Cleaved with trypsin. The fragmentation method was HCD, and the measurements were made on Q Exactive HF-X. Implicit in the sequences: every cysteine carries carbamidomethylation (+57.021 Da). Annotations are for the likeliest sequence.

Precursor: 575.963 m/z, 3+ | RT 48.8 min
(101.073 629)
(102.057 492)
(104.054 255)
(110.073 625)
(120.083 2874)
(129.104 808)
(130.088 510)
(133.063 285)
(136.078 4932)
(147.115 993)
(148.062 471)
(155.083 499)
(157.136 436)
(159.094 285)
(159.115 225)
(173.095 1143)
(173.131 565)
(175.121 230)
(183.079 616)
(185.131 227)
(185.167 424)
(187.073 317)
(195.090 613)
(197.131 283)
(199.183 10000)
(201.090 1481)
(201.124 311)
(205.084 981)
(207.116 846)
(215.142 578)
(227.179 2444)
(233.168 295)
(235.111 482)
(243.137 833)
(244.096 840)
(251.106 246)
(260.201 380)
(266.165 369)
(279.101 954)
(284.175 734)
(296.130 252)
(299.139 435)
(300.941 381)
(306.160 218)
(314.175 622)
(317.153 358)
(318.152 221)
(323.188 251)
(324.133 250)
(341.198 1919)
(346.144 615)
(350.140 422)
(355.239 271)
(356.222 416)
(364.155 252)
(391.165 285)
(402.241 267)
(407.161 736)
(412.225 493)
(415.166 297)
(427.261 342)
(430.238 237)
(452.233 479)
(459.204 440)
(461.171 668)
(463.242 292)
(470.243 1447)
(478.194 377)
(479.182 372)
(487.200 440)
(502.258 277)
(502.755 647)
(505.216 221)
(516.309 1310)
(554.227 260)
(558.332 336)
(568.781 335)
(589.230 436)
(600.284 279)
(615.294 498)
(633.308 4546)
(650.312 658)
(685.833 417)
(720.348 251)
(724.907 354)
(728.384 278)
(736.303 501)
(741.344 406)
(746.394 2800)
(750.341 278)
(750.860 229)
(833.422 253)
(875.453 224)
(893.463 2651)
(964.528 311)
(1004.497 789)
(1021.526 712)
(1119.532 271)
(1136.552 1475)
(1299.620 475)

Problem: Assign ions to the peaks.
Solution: y(1) (147.115) | y(2) (284.175) | y(3) (341.198) | y(4) (470.243) | y(5) (633.308) | y(6) (746.394) | y(7) (893.463) | y(8) (1021.526) | y(9) (1136.552) | y(9)(2+) (568.781) | y(10) (1299.620) | y(10)(2+) (650.312) | y(11)(2+) (685.833) | b(2) (227.179) | b(3) (356.222) | b(4) (427.261) | b(7) (833.422) | y(1)-H2O (129.104) | y(1)-NH3 (130.088) | y(2)-H2O (266.165) | y(3)-H2O (323.188) | y(4)-H2O (452.233) | y(5)-H2O (615.294) | y(6)-H2O (728.384) | y(7)-H2O (875.453) | y(8)-NH3 (1004.497) | y(8)-H2O(2+) (502.258) | y(8)-NH3(2+) (502.755) | y(9)-NH3 (1119.532) | y(12)-H2O(2+) (741.344) | a(2) (199.183) | EA-CO internal (173.095) | EA-H2O internal (183.079) | EG internal (187.073) | GH internal (195.090) | EA internal (201.090) | AY-CO internal (207.116) | IE-CO internal (215.142) | AY internal (235.111) | IE internal (243.137) | DQ internal (244.096) | YD-CO internal (251.106) | YD internal (279.101) | IEA internal (314.175) | EGH internal (324.133) | EAY-H2O internal (346.144) | AYD internal (350.140) | EAY internal (364.155) | DQF internal (391.165) | YDQ internal (407.161) | EAYD internal (479.182) | YEGH internal (487.200) | Q immonium (101.073) | E immonium (102.057) | H immonium (110.073) | F immonium (120.083) | Y immonium (136.078)

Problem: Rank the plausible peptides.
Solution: LIEAYDQFIYEGHK
How sure: confident

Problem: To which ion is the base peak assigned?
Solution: That peak, m/z 199.183, is a(2): the first 2 residues (LI), charge 1+, minus CO.

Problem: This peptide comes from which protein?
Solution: DUF4809 family protein (MX635_02260, A0AAW8R6A3, Carnobacterium divergens), residues 81 to 94 (other genes whose proteins hold it: 1).

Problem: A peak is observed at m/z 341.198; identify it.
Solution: m/z 341.198 is assigned as y(3), that is, the last 3 residues (GHK), charge 1+.